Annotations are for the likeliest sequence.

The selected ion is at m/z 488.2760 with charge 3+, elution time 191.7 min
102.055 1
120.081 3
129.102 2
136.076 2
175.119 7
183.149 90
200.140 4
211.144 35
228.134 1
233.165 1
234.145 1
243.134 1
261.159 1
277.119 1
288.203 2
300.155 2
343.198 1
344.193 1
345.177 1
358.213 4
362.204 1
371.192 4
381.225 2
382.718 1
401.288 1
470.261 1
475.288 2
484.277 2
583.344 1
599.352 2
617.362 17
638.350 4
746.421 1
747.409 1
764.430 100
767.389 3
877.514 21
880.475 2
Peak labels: 102.055 imm E, 129.102 y1-H2O+, 136.076 imm Y, 234.145 y2+, 300.155 b3+, 343.198 a4+, 344.193 y3-H2O+, 345.177 y3-NH3+, 362.204 y3+, 371.192 b4+, 475.288 y4+, 484.277 b5+, 583.344 b6+, 638.350 y5+, 767.389 y6+, 880.475 y7+
Sequence: IADAIVLEYLQSK (90%)
PTMs: none
Molecular formula: C67H111N15O21
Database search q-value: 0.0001
Protein's organism: Drosophila melanogaster
Measured neutral mass: 1461.806 Da
Residues the ladder does not order: I1-D3, S12-K13

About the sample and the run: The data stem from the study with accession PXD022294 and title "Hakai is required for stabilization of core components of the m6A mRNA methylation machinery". The sample was taken from Drosophila melanogaster. Experimental condition: strain: S2R+; material: cells; genotype: control knockdown (lacZ dsRNA). The protease here was trypsin. Acquisition: HCD on Q Exactive Plus.